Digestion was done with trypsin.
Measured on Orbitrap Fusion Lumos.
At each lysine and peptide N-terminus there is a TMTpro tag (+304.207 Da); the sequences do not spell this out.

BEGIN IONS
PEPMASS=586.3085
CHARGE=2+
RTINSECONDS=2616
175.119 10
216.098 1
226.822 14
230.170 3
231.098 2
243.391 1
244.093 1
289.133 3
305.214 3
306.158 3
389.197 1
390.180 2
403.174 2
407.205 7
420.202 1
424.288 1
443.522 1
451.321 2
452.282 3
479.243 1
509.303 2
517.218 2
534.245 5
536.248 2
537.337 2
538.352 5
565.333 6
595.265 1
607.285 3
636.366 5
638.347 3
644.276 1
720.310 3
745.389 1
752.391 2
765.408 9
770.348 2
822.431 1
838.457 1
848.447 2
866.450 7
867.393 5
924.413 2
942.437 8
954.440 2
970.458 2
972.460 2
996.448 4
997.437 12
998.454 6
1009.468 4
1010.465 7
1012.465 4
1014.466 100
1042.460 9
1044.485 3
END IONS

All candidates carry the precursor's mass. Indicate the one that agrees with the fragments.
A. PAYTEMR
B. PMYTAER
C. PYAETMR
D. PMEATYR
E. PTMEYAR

Candidate C: PYAETMR. b and y ions matched: 6 for A, 2 for B, 10 for C, 2 for D and 2 for E.

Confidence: 0.99
Explained peaks: y1 = 175.119 | y2-NH3 = 289.133 | cleaved tag = 305.214 | y2 = 306.158 | y3-H2O = 389.197 | y3-NH3 = 390.180 | y3 = 407.205 | y4 = 536.248 | a2 = 537.337 | b2 = 565.333 | y5 = 607.285 | b3 = 636.366 | b4 = 765.408 | y6 = 770.348 | a5 = 838.457 | b5-H2O = 848.447 | b5 = 866.450